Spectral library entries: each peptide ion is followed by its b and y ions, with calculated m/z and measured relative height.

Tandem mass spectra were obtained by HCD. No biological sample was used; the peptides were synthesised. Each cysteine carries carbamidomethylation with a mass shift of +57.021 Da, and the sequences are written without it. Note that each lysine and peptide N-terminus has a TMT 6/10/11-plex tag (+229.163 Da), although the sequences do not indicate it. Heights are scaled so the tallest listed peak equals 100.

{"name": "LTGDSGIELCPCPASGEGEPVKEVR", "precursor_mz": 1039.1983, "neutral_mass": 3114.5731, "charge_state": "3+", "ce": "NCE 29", "peak_mz": [175.119,274.187,343.254,403.230,444.302,478.808,571.840,616.350,664.872,703.382,708.388,760.404,792.433,872.448,873.488,920.975,956.609,1000.990,1002.531,1057.532,1115.615,1142.673,1250.622,1271.716,1275.645,1328.737,1415.769,1471.238,1486.806,1532.729,1583.859,1743.890,1840.943], "relInt": [16,26,21,5,11,32,21,47,5,11,11,47,53,5,47,63,32,16,100,11,58,21,11,5,58,21,26,5,11,11,53,5,32], "annotation": ["y1","y2","b1","y3","b2","y6^2","y8^2","b4","y10^2","b5","y11^2","b6","y13^2","y14^2","b7","y15^2","y6","y16^2","b8","y17^2","b9","y8","y21^2","y9","b10","y10","y11","b24^2","y12","b12","y13","y14","y15"]}

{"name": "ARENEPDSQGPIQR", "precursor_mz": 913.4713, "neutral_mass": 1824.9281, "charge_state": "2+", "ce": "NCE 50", "peak_mz": [175.119,301.207,303.178,457.308,513.314,521.262,564.778,570.336,586.351,628.807,657.318,698.394,700.394,785.426,829.437,997.506,1041.516,1128.548,1313.628], "relInt": [100,49,18,15,12,43,6,28,12,7,4,6,14,67,17,11,37,8,4], "annotation": ["y1","b1","y2","b2","y4","b7^2","b8^2","y5","b3","b9^2","b10^2","y6","b4","y7","b5","y9","b7","b8","b10"]}

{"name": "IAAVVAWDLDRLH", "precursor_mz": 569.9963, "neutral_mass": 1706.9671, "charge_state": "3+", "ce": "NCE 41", "peak_mz": [156.077,213.135,269.161,343.254,414.291,425.262,485.328,540.289,584.397,653.373,683.465,754.502,768.400,954.479,1025.516], "relInt": [91,2,6,15,25,11,92,10,100,28,35,11,26,15,11], "annotation": ["y1","y3^2","y2","b1","b2","y3","b3","y4","b4","y5","b5","b6","y6","y7","y8"]}

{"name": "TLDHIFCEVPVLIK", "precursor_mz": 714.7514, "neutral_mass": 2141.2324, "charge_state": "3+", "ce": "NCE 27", "peak_mz": [348.698,376.276,399.786,405.240,449.320,478.774,489.360,558.789,602.444,623.310,672.845,696.388,701.512,721.371,770.905,798.565,809.472,827.447,897.633,956.540,1026.676,1186.707,1245.614,1344.682], "relInt": [11,17,37,12,3,11,19,13,21,86,78,9,6,3,4,100,9,2,4,3,2,1,2,5], "annotation": ["b4^2","y1","y5^2","b5^2","y6^2","b6^2","y2","b7^2","y3","b8^2","b9^2","b4","y4","b10^2","b11^2","y5","b5","b12^2","y6","b6","y7","y8","b8","b9"]}